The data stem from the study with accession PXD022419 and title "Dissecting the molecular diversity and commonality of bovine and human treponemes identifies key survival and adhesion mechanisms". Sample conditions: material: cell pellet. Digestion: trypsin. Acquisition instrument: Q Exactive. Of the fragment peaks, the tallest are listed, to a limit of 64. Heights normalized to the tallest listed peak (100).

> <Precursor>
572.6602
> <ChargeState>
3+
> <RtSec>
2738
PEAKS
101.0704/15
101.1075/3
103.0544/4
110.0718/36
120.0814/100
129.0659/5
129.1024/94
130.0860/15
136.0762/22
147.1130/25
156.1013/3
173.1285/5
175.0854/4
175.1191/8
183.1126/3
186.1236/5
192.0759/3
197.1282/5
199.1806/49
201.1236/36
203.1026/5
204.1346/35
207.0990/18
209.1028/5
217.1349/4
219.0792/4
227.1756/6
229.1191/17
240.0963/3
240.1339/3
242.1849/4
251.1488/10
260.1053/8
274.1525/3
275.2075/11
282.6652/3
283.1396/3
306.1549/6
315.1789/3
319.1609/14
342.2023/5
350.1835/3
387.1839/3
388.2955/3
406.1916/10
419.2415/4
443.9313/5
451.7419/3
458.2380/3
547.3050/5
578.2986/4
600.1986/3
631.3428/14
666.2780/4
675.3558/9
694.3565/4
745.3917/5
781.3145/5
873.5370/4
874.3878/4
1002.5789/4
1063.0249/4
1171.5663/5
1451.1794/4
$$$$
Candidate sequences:
1. LLDIMQEKEEVLKK	99%
Modified residues: none | Formula: C76H134N18O24S | Share of listed intensity explained: 35% | Bond coverage: 8 of 13 | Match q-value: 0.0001 | From protein: Isochorismatase family protein (FUT82_04275, A0A0B7GSU1) | Neutral mass: 1714.959 Da | Residues the ladder does not order: M5-Q6, K8-V11
Assigned peaks:
m/z 147.1130: y1
m/z 275.2075: y2
m/z 388.2955: y3
m/z 873.5370: y7
m/z 1002.5789: y8
m/z 631.3428: y10²⁺
m/z 745.3917: y12²⁺
m/z 227.1756: b2
m/z 342.2023: b3
m/z 129.1024: y1-H2O
m/z 130.0860: y1-NH3
m/z 199.1806: a2
m/z 101.0704: immonium Q
m/z 101.1075: immonium K